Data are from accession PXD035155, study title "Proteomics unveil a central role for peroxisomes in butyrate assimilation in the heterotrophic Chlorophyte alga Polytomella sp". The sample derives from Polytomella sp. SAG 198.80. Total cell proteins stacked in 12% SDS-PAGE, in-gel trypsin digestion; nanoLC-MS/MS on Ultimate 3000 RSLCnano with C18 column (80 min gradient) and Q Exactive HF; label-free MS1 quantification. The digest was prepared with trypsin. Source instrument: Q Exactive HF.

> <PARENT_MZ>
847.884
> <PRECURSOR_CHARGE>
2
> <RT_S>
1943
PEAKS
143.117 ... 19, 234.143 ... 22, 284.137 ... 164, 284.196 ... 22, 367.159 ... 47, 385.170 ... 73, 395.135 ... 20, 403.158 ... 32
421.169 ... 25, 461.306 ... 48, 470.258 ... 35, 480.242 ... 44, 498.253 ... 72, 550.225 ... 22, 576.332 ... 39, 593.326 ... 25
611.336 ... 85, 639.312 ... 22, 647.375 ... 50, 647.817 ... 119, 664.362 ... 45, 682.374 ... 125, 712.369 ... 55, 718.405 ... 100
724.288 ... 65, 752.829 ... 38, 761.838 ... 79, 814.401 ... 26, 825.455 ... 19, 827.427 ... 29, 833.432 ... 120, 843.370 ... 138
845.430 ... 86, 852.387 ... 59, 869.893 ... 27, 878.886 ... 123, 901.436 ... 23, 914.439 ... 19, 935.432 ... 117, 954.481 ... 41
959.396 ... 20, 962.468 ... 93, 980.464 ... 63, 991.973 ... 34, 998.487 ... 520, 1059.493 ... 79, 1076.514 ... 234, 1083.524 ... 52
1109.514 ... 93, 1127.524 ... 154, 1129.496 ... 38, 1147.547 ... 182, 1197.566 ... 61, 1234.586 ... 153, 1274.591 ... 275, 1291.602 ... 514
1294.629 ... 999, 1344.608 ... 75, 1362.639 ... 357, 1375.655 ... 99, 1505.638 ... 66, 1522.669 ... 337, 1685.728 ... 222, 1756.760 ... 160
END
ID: DGFTFEPSYNFDKK
Confidence: 90%
Modifications: none | Chemical formula: C79H107N17O25 | Calculated mass: 1693.7624 Da | Explained intensity: 19% | Order taken from the database: D1-F3, Y9-K14
Ions assigned: 403.158 = b4-H2O, 421.169 = b4, 550.225 = b5-H2O, 814.401 = y6, 901.436 = y7, 980.464 = y8-H2O, 998.487 = y8, 1109.514 = y9-H2O, 1127.524 = y9, 1274.591 = y10, 1375.655 = y11